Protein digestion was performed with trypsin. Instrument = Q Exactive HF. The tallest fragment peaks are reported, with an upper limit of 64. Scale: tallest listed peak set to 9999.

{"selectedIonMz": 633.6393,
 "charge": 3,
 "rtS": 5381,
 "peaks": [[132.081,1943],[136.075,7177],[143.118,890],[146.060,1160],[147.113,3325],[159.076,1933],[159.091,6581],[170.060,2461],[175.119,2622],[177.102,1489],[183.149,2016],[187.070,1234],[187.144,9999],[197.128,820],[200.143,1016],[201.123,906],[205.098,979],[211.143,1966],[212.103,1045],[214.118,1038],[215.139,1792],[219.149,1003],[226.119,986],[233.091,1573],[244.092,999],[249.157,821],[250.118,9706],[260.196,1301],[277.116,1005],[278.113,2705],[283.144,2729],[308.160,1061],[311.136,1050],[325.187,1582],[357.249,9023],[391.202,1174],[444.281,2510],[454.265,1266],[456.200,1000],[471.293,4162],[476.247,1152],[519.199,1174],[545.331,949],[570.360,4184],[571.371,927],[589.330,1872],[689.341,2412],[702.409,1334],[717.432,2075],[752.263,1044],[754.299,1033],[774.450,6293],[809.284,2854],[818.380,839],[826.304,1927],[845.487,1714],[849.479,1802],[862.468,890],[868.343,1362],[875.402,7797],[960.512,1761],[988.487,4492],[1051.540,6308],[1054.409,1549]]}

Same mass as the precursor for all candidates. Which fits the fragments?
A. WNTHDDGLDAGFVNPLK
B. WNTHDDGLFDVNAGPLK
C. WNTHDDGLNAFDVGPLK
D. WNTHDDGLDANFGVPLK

A
How many b and y ions does each candidate match? 10 for A, 5 for B, 5 for C and 8 for D.

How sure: 99%
Matched peaks: 147.113: y1+; 159.091: immonium W; 244.092: int DAG; 260.196: y2+; 325.187: int NPL; 357.249: y3+; 454.265: y4-NH3+; 471.293: y4+; 519.199: b9-NH3++; 570.360: y5+; 717.432: y6+; 752.263: b6-NH3+; 774.450: y7+; 809.284: b7-NH3+; 826.304: b7+; 845.487: y8+; 960.512: y9+